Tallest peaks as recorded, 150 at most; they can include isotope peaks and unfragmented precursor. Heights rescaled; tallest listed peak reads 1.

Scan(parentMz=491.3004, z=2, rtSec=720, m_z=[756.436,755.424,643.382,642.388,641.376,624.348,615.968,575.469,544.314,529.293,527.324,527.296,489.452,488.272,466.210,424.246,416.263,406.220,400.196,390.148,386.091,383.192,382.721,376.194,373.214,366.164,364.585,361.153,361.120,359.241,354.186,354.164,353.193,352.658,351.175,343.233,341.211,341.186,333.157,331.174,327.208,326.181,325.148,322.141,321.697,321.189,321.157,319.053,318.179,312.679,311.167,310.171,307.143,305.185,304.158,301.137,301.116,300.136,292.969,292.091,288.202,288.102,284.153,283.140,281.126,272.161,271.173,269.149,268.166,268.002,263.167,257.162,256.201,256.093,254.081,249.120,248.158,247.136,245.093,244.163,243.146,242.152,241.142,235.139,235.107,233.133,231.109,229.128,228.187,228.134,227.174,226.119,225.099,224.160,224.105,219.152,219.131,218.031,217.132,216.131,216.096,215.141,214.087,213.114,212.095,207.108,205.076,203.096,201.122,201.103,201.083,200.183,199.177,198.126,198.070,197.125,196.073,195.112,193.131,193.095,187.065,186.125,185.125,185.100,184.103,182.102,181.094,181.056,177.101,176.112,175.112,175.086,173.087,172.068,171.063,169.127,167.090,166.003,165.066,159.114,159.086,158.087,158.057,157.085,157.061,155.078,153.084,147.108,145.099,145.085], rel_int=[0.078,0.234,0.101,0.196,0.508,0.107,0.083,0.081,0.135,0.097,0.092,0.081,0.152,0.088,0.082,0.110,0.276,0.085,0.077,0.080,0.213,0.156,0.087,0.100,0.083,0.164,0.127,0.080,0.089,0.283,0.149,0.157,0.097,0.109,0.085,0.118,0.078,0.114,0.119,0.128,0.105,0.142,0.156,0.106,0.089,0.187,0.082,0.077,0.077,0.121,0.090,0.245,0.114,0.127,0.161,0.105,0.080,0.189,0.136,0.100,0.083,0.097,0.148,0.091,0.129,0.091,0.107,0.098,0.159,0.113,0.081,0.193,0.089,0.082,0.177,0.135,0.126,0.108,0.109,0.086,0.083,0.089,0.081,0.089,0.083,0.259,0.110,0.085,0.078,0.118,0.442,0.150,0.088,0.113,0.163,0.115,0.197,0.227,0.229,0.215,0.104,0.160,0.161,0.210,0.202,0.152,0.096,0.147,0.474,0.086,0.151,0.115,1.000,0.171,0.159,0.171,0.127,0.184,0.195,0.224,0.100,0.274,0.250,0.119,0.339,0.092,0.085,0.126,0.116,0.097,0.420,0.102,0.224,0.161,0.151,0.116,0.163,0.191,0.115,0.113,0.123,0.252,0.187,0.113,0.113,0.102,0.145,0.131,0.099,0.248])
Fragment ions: 158.087 [y1-NH3] | 199.177 [a2] | 200.183 [a2+i] | 227.174 [b2] | 242.152 [internal GAL] | 271.173 [y2-NH3] | 283.140 [internal PQG] | 288.202 [y2] | 312.679 [y6-NH3(2+)] | 321.189 [y6(2+)] | 321.697 [y6(2+)+i] | 341.211 [b3] | 359.241 [y3] | 416.263 [y4] | 527.296 [y5-NH3] | 544.314 [y5] | 624.348 [y6-NH3] | 641.376 [y6] | 642.388 [y6+i] | 643.382 [y6+2i] | 755.424 [y7] | 756.436 [y7+i]
Proposed sequence: LLNPQGALR 99%
Molecular formula: C43H76N14O12
Intensity explained: 21%
Observed mass: 980.586 Da

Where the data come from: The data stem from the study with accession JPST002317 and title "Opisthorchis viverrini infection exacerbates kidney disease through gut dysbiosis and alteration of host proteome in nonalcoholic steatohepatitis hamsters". Feces lysed in 0.5% SDS, acetone precipitated, reduced with DTT, alkylated with iodoacetamide, trypsin digested; nano-LC C18 30 min gradient on Q-TOF impact II, positive mode CID MS/MS, triplicate injections, MaxQuant label-free quantification. The proteins had been digested by trypsin.